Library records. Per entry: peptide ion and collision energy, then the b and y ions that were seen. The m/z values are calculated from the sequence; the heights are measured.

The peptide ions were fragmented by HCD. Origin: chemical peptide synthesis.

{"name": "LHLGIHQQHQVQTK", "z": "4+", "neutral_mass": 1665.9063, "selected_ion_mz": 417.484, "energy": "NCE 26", "peak_list": [[147.113, 210, "y1+"], [248.160, 222, "y2+"], [251.150, 766, "b2+"], [302.177, 25, "y5++"], [355.530, 86, "b9+++"], [364.234, 99, "b3+"], [370.706, 74, "y6++"], [376.219, 123, "y3+"], [378.532, 185, "y9+++"], [398.216, 161, "b10+++"], [400.232, 37, "b7++"], [416.227, 111, "y10+++"], [421.256, 198, "b4+"], [431.239, 37, "b11+++"], [435.234, 247, "y11+++"], [464.262, 74, "b8++"], [472.928, 815, "y12+++"], [473.925, 123, "b12+++"], [475.287, 296, "y4+"], [498.765, 99, "y8++"], [518.615, 1000, "y13+++"], [532.791, 198, "b9++"], [534.340, 99, "b5+"], [567.294, 358, "y9++"], [596.820, 173, "b10++"], [603.346, 235, "y5+"], [623.836, 74, "y10++"], [646.355, 37, "b11++"], [652.347, 383, "y11++"], [671.399, 37, "b6+"], [708.889, 86, "y12++"], [740.405, 37, "y6+"], [927.516, 37, "b8+"]]}

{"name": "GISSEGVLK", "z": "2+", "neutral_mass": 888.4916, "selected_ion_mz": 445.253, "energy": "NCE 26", "peak_list": [[147.113, 30, "y1+"], [171.113, 170, "b2+"], [258.145, 30, "b3+"], [260.197, 70, "y2+"], [360.200, 20, "y7++"], [416.287, 60, "y4+"], [545.329, 50, "y5+"], [632.361, 120, "y6+"], [719.393, 1000, "y7+"]]}

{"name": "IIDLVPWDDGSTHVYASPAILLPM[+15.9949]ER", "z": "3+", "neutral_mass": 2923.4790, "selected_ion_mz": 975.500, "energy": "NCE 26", "peak_list": [[227.175, 40, "b2+"], [342.202, 190, "b3+"], [455.286, 170, "b4+"], [548.250, 60, "y4+"], [554.355, 90, "b5+"], [661.334, 30, "y5+"], [774.418, 30, "y6+"], [929.480, 20, "y17++"], [986.993, 20, "y18++"], [1044.507, 20, "y19++"], [1055.592, 40, "y9+"], [1137.547, 30, "y20++"], [1142.624, 30, "y10+"], [1186.073, 1000, "y21++"], [1213.661, 30, "y11+"], [1235.607, 70, "y22++"], [1292.149, 20, "y23++"], [1349.663, 60, "y24++"], [1376.724, 40, "y12+"]]}

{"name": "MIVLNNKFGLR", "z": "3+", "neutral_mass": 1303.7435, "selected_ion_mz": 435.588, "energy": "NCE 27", "peak_list": [[173.116, 10, "y3++"], [175.119, 50, "y1+"], [245.132, 150, "b2+"], [344.200, 20, "b3+"], [345.224, 90, "y3+"], [367.719, 30, "y6++"], [424.741, 210, "y7++"], [481.283, 430, "y8++"], [492.293, 210, "y4+"], [530.817, 1000, "y9++"], [587.359, 280, "y10++"], [620.388, 50, "y5+"], [734.431, 60, "y6+"], [848.474, 150, "y7+"], [961.558, 60, "y8+"]]}

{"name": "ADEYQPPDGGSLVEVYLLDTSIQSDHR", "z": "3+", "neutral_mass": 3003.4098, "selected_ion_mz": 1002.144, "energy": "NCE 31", "peak_list": [[175.119, 130, "y1+"], [187.071, 300, "b2+"], [312.178, 550, "y2+"], [316.114, 520, "b3+"], [479.177, 150, "b4+"], [514.237, 40, "y4+"], [607.236, 80, "b5+"], [642.295, 40, "y5+"], [724.362, 30, "y12++"], [755.379, 80, "y6+"], [842.411, 100, "y7+"], [943.459, 220, "y8+"], [1058.486, 210, "y9+"], [1102.545, 110, "y20++"], [1151.072, 40, "y21++"], [1171.570, 200, "y10+"], [1199.598, 1000, "y22++"], [1284.654, 120, "y11+"], [1447.718, 160, "y12+"], [1546.786, 30, "y13+"], [1675.829, 40, "y14+"]]}

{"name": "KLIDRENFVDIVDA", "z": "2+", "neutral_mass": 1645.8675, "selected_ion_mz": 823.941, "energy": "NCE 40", "peak_list": [[205.082, 569, "y2+"], [242.186, 216, "b2+"], [304.150, 78, "y3+"], [355.270, 137, "b3+"], [435.246, 216, "b7++"], [470.297, 118, "b4+"], [508.780, 353, "b8++"], [558.314, 157, "b9++"], [615.828, 902, "b10++"], [626.398, 98, "b5+"], [672.370, 39, "b11++"], [755.441, 78, "b6+"], [778.398, 20, "y7+"], [869.484, 235, "b7+"], [1016.552, 196, "b8+"], [1115.621, 78, "b9+"], [1230.648, 1000, "b10+"]]}

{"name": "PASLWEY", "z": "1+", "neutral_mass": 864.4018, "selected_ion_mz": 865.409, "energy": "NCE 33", "peak_list": [[169.097, 280, "b2+"], [182.081, 60, "y1+"], [256.129, 1000, "b3+"], [369.213, 540, "b4+"], [497.203, 70, "y3+"], [555.293, 250, "b5+"], [684.335, 290, "b6+"]]}

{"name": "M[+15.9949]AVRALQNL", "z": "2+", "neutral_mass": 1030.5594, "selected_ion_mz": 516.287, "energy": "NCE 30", "peak_list": [[132.102, 290, "y1+"], [219.080, 250, "b2+"], [246.145, 690, "y2+"], [318.148, 150, "b3+"], [329.689, 140, "b6++"], [393.718, 380, "b7++"], [450.740, 400, "b8++"], [545.286, 220, "b5+"], [658.370, 780, "b6+"], [786.429, 1000, "b7+"], [900.472, 350, "b8+"]]}